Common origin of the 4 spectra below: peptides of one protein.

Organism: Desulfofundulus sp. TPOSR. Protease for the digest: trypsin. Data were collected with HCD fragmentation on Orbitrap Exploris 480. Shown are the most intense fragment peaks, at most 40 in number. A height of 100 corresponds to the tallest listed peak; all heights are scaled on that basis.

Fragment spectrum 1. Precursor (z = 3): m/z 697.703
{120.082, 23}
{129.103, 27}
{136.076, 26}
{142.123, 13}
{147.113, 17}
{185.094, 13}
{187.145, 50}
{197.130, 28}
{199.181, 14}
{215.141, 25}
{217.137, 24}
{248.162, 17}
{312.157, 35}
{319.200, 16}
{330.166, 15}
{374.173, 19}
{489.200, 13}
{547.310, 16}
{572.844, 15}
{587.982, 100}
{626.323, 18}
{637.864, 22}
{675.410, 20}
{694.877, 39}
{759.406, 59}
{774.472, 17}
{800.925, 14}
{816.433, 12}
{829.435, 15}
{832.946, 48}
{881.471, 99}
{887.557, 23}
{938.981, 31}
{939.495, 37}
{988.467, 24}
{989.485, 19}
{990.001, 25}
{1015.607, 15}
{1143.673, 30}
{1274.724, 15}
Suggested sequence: LTDPFENMGAQLVKEVATK, probability 0.99
Ion assignments:
m/z 120.082: imm. F
m/z 129.103: y1-18
m/z 147.113: y1
m/z 187.145: a2
m/z 197.130: b2-18
m/z 215.141: b2
m/z 248.162: y2
m/z 312.157: b3-18
m/z 319.200: y3
m/z 330.166: b3
m/z 374.173: internal PFE
m/z 489.200: internal DPFE
m/z 547.310: y5
m/z 587.982: y16^3
m/z 626.323: y17^3
m/z 637.864: y12^2
m/z 675.410: y6
m/z 694.877: y13^2
m/z 759.406: y14^2
m/z 774.472: y7
m/z 832.946: y15^2
m/z 881.471: y16^2
m/z 887.557: y8
m/z 938.981: y17^2
m/z 989.485: y18^2
m/z 1015.607: y9
m/z 1143.673: y11
m/z 1274.724: y12

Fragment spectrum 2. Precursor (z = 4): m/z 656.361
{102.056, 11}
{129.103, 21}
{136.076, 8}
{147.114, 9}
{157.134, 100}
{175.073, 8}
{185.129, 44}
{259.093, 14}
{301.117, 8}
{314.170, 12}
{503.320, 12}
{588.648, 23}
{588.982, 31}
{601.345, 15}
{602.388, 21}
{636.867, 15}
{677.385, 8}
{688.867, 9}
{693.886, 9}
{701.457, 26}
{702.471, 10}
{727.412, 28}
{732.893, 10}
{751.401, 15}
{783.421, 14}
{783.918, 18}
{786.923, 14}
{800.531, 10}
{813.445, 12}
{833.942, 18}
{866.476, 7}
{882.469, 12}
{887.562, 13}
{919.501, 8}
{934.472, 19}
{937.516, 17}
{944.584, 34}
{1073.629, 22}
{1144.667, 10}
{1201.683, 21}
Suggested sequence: ALEEPLRQIAN[Deamidated]NAGAEGSVVVEKVK, probability 0.90; alternatively ALEEPLRQIANN[Deamidated]AGAEGSVVVEKVK, probability 0.10
Ion assignments (first sequence):
m/z 102.056: imm. E
m/z 129.103: y1-18
m/z 147.114: y1
m/z 157.134: a2
m/z 185.129: b2
m/z 259.093: internal EE
m/z 301.117: internal AN[Deamidated]N
m/z 314.170: b3
m/z 503.320: y4
m/z 601.345: y12^2
m/z 602.388: y5
m/z 636.867: y13^2
m/z 693.886: y14^2
m/z 701.457: y6
m/z 727.412: y21^3
m/z 751.401: y15^2
m/z 786.923: y16^2
m/z 800.531: y7
m/z 813.445: y23^3
m/z 887.562: y8
m/z 919.501: b8-18
m/z 937.516: b8
m/z 944.584: y9
m/z 1073.629: y10
m/z 1144.667: y11
m/z 1201.683: y12

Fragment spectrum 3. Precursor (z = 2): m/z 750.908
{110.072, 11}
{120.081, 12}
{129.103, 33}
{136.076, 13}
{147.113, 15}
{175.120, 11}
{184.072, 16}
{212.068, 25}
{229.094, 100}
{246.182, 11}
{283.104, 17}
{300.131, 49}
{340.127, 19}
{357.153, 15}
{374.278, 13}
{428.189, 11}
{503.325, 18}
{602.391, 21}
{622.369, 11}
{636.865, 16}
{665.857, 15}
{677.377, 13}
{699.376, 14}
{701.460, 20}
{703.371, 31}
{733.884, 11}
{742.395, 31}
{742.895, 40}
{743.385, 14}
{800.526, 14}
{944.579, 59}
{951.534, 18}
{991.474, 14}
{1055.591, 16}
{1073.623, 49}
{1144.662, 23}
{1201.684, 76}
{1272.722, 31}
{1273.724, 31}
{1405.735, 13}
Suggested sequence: NNAGAEGSVVVEKVK, probability 0.99
Ion assignments:
m/z 129.103: y1-18
m/z 147.113: y1
m/z 212.068: b2-17
m/z 229.094: b2
m/z 246.182: y2
m/z 283.104: b3-17
m/z 300.131: b3
m/z 340.127: b4-17
m/z 357.153: b4
m/z 374.278: y3
m/z 428.189: b5
m/z 503.325: y4
m/z 602.391: y5
m/z 636.865: y13^2
m/z 701.460: y6
m/z 742.395: precursor-17^2
m/z 742.895: precursor-17^2 isotope
m/z 800.526: y7
m/z 944.579: y9
m/z 1073.623: y10
m/z 1144.662: y11
m/z 1201.684: y12
m/z 1272.722: y13
m/z 1273.724: y13 isotope

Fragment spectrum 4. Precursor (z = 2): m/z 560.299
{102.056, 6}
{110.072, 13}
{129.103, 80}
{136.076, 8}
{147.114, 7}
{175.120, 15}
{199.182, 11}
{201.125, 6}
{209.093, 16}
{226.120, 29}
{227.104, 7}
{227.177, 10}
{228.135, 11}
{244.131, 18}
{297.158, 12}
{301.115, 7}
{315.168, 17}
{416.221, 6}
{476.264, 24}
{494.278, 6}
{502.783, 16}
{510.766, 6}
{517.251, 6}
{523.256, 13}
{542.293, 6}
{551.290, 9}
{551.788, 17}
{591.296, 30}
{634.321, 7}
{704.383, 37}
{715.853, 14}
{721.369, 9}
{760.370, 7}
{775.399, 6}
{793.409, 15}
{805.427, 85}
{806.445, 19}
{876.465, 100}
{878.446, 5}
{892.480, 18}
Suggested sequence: DKATIDMLGR, probability 0.99
Ion assignments:
m/z 175.120: y1
m/z 226.120: b2-18
m/z 227.104: b2-17
m/z 244.131: b2
m/z 297.158: b3-18
m/z 315.168: b3
m/z 416.221: b4
m/z 476.264: y4
m/z 494.278: y9-17^2
m/z 502.783: y9^2
m/z 551.290: precursor-18^2
m/z 551.788: precursor-17^2
m/z 591.296: y5
m/z 704.383: y6
m/z 805.427: y7
m/z 876.465: y8

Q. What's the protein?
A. Chaperonin GroEL (groEL, A0A1M6E6S5, Desulfofundulus thermosubterraneus).

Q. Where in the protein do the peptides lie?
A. LTDPFENMGAQLVKEVATK (62-80), DKATIDMLGR (309-318), ALEEPLRQIANNAGAEGSVVVEKVK (445-469), NNAGAEGSVVVEKVK (455-469).

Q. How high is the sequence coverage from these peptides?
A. In residues: 54 of 539, or 10%.